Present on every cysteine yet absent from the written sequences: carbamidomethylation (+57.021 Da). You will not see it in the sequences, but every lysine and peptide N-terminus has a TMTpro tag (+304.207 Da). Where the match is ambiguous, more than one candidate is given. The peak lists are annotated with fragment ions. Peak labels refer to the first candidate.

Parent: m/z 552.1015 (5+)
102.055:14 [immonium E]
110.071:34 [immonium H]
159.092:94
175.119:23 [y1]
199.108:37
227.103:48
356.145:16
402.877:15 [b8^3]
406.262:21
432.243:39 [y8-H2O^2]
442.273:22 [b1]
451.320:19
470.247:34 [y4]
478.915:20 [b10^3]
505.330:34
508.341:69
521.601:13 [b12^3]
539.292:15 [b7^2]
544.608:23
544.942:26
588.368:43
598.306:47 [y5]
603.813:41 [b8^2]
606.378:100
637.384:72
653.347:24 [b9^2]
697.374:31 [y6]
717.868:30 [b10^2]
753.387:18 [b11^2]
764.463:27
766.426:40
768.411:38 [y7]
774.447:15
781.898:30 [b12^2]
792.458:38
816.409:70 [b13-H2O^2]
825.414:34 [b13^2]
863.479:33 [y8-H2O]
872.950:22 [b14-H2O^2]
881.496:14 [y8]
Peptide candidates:
1. HLQEAGHEVEAGSLLLAVQGTHR [0.99]
PTMs: only the fixed ones
Chemical formula: C113[13C]7H195N35[15N]2O37
Theoretical neutral mass: 2755.4690 Da
Share of listed intensity explained: 48%
Cleavages seen: 14 of 22
Protein's organism: Mus musculus

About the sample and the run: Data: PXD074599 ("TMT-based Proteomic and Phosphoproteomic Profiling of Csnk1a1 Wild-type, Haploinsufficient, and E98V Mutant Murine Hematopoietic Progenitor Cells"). The origin of the sample is Mus musculus. Sample details: material: hematopoietic progenitor cells; extract: total proteome; mixed genotypes: Csnk1a1 wild type, heterozygous floxed, haploinsufficient, E98V mutant; fraction: 28. Digestion was done with trypsin. How were the spectra acquired? On Orbitrap Exploris 480, using HCD.